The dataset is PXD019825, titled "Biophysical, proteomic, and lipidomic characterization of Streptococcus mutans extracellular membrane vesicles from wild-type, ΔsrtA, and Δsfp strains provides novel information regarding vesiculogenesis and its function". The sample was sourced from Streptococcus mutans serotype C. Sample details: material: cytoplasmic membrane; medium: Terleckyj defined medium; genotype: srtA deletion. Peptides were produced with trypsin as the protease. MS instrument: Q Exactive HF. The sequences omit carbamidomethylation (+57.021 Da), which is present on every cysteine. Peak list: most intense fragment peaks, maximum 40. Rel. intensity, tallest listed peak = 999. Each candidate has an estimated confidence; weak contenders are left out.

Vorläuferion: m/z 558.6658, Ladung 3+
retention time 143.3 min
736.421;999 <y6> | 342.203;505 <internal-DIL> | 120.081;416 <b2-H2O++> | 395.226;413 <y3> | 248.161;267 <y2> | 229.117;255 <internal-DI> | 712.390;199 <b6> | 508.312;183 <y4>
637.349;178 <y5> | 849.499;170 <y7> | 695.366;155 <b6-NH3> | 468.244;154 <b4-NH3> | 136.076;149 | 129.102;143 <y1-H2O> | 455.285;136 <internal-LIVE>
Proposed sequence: QKDILNLIVELFTK, probability 0.99
Modified residues: none | Calculated monoisotopic mass: 1672.9764 Da | Precursor mass error: -0.5 ppm | Matched intensity: 97% | Species: Streptococcus mutans | Order not fixed by the main ion series: Q1-N6, T13-K14